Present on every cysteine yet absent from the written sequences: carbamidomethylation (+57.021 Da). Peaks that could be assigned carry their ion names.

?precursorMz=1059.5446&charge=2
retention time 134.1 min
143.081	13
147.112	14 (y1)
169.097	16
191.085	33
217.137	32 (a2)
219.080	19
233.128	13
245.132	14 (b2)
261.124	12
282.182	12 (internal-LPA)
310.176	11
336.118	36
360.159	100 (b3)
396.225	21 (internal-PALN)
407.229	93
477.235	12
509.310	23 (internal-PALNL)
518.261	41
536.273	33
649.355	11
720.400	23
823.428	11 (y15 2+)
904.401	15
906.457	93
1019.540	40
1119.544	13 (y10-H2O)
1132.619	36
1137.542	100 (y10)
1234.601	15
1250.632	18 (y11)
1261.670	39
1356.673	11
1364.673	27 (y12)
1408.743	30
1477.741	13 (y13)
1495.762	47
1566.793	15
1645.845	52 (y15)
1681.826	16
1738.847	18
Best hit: MIDLPALNLPTGLEQYDSK (90%)
Precursor error: +1.5 ppm
Backbone bonds with an ion: 8 of 18
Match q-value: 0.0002
Source protein: Protein BatD (B9G79_05395, A0A1Z3N6L3)
Precursor neutral mass: 2117.075 Da
Order not fixed by the main ion series: M1-I2, P5-A6, P10-S18

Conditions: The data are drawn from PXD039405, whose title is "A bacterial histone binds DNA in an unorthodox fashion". Digestion: trypsin. Ions fragmented via HCD.